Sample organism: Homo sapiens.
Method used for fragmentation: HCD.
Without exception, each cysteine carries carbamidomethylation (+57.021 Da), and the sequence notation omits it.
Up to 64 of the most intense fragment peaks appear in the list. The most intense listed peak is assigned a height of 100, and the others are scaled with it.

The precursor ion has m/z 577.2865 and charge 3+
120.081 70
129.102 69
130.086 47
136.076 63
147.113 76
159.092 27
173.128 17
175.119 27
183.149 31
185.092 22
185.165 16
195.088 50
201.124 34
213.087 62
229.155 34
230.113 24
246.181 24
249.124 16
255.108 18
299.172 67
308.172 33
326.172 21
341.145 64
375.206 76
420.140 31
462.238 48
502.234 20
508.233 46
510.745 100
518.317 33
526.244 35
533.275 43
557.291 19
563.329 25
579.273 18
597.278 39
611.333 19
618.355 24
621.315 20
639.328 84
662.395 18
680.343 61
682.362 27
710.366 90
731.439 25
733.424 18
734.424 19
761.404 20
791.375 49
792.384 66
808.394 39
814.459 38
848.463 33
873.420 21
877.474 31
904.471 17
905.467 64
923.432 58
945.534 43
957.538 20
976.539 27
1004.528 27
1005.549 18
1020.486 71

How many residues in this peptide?
A total of 16 residues.

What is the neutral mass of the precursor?
1728.838 Da, found by subtracting 1.00728 from the m/z and multiplying the difference by 3.

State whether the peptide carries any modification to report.
Nope.

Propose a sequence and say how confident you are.
GHISMLAPDQFASPMK, 0.99

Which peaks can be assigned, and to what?
| m/z | ion |
|---|---|
| 147.113 | y1+ |
| 375.206 | y3+ |
| 462.238 | y4+ |
| 533.275 | y5+ |
| 680.343 | y6+ |
| 923.432 | y8+ |
| 1020.486 | y9+ |
| 510.745 | y9++ |
| 195.088 | b2+ |
| 308.172 | b3+ |
| 526.244 | b5+ |
| 639.328 | b6+ |
| 710.366 | b7+ |
| 129.102 | y1-H2O+ |
| 130.086 | y1-NH3+ |
| 791.375 | y7-NH3+ |
| 502.234 | y9-NH3++ |
| 508.233 | b5-H2O+ |
| 621.315 | b6-H2O+ |
| 611.333 | a6+ |
| 173.128 | int. IS-CO |
| 185.092 | int. SP |
| 201.124 | int. IS |
| 213.087 | int. PD |
| 341.145 | int. PDQ |
| 120.081 | imm. F |